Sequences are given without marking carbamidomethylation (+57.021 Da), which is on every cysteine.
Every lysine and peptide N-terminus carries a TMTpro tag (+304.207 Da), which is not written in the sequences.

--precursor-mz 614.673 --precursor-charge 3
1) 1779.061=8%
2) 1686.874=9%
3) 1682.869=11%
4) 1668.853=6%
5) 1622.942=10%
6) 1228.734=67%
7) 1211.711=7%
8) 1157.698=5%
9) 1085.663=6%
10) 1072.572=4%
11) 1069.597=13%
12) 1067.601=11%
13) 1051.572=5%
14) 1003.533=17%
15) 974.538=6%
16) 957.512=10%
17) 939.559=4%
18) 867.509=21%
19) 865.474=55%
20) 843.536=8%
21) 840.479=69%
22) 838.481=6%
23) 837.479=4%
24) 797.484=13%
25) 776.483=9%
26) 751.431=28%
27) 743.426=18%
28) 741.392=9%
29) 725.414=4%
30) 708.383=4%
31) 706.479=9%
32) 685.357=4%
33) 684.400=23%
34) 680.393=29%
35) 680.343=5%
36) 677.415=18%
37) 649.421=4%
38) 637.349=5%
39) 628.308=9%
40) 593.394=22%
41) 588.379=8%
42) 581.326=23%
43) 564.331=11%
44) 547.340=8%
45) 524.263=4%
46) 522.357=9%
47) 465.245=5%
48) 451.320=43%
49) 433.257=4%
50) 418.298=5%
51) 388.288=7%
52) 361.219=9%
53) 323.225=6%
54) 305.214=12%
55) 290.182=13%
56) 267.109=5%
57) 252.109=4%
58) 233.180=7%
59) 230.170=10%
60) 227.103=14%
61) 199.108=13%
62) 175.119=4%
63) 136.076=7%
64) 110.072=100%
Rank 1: EFVANHPEYK
Estimated confidence: very high, 99%
PTMs: only the fixed ones
Theoretical neutral mass: 1840.9969 Da
Explained intensity: 47%
Bond coverage: 7 of 9
Source protein: Glutamate--cysteine ligase (GCLC, A0A9F2WF81)
Location: 580-589
Taxon: Python bivittatus
Neutral mass: 1840.997 Da
Assignments: 110.07 immonium H, 136.08 immonium Y, 199.11 int. PE-28, 227.10 int. PE, 252.11 int. NH, 305.21 intact tag, 451.32 y1, 581.33 b2, 680.39 b3, 725.41 y3-18, 743.43 y3, 751.43 b4, 837.48 a5, 840.48 y4, 865.47 b5

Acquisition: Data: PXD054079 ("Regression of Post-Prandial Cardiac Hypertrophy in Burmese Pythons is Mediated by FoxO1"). Species of origin: Python bivittatus. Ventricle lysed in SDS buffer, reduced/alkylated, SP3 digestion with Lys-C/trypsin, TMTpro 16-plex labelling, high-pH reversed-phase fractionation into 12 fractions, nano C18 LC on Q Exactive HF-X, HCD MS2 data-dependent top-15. Recorded for this sample: material: heart ventricle tissue; mixed: pooled feeding timepoints (TMT multiplex). Proteolysis: trypsin. The experiment used Q Exactive HF-X as its mass spectrometer. Peaks come from MaxQuant's processed lists, in which most multiply charged fragments are given as 1+.